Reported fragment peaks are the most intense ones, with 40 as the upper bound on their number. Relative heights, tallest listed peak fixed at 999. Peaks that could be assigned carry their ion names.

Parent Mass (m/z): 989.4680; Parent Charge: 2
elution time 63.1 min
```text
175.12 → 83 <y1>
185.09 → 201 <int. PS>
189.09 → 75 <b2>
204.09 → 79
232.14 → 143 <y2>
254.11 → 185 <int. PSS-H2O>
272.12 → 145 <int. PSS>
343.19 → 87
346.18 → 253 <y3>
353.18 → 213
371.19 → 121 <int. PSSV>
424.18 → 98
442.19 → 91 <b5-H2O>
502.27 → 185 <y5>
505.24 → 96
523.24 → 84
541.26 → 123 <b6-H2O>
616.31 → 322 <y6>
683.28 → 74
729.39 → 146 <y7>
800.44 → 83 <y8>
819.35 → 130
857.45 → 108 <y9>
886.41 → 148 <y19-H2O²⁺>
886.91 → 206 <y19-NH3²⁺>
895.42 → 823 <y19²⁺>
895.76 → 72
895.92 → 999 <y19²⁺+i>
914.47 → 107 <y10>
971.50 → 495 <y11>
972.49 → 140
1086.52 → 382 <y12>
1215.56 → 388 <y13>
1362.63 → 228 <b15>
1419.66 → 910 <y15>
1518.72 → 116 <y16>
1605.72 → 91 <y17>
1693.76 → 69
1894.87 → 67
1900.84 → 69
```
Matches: {"STPSSVGFEDGGGAINGVNGR": "99%"}
Elemental formula: C81H128N26O32
Cleavages seen: 16 of 20
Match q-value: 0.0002
Measured neutral mass: 1976.921 Da
Residues whose order the peaks leave open: S1-T2, P3-S4, G7-F8, G17-V18

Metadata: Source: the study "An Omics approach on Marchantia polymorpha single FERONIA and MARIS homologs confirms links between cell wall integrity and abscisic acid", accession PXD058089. Biological source: Marchantia polymorpha. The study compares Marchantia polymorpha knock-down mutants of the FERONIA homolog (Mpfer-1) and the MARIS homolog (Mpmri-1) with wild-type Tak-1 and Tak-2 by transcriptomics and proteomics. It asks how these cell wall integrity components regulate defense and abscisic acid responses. Sample details: run type: fraction series; material: thallus with rhizoids; pooled conditions: Tak-1, Tak-2, Mpfer-1, Mpmri-1; extract: strong cation exchange fractionation; fraction: SCX fraction 5. Protease: trypsin. Fragmentation by HCD; spectra measured on Q Exactive Plus.